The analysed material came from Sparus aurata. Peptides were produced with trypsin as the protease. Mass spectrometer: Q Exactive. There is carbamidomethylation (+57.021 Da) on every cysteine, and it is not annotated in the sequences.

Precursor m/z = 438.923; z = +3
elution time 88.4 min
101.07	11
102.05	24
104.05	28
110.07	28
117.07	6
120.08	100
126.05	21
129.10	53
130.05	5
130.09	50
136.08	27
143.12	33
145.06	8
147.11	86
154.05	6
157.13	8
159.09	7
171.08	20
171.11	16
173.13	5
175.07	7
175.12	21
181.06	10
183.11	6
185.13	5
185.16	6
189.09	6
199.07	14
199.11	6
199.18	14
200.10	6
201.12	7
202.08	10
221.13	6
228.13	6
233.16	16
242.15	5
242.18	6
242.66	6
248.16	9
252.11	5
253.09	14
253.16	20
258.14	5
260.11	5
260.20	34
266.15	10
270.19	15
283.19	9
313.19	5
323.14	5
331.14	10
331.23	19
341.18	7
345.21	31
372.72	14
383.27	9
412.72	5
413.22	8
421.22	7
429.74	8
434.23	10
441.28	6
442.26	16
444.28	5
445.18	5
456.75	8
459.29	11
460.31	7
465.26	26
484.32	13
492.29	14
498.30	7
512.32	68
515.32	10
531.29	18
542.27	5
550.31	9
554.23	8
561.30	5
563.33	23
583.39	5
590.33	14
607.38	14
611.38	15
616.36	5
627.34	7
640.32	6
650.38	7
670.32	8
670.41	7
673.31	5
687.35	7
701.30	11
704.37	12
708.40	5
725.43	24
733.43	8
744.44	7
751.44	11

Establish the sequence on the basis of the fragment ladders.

A neutral mass of 1313.747 Da follows from the precursor at m/z 438.923 with charge 3+.

We read the y series from the C-terminus, starting from water plus a proton (19.018):
y1 147.11: +128.09 = K
y2 260.20: +113.09 = L/I
y3 331.23: +71.03 = A
y4 459.29: +128.06 = Q
y5 590.33: +131.04 = M
y6 704.37: +114.04 = N
What remains between the final y ion and the whole peptide (MH+)? 610.38 = a stretch of undetermined residues

b ladder from the N-terminus, baseline proton = 1.007:
b2 270.19: +269.18 = a gap that fits L/I + R (order open)
b3 383.27: +113.08 = L/I
b4 512.32: +129.05 = E
b5 611.38: +99.06 = V
b6 725.43: +114.05 = N

Putting the steps together: <gap 269.18>LEVNMQALK. This is not a full sequence. L = Leu or Ile.

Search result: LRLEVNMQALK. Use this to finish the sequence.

Gap 269.18 -> LR (269.185)
The peptide's calculated mass is 1313.749 Da.

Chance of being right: 99%
Peak annotations: {"147.11": "y1", "512.32": "b4", "129.10": "y1-18", "130.09": "y1-17", "260.20": "y2", "104.05": "imm M", "102.05": "imm E", "725.43": "b6", "253.16": "b2-17", "331.23": "y3", "442.26": "y4-17", "270.19": "b2", "611.38": "b5", "590.33": "y5", "484.32": "a4", "704.37": "y6", "101.07": "imm Q", "459.29": "y4", "331.14": "internal MQA", "383.27": "b3", "498.30": "internal RLEV", "687.35": "y6-17", "441.28": "y4-18", "242.18": "y2-18", "583.39": "a5", "313.19": "internal QAL", "708.40": "b6-17", "445.18": "internal NMQA"}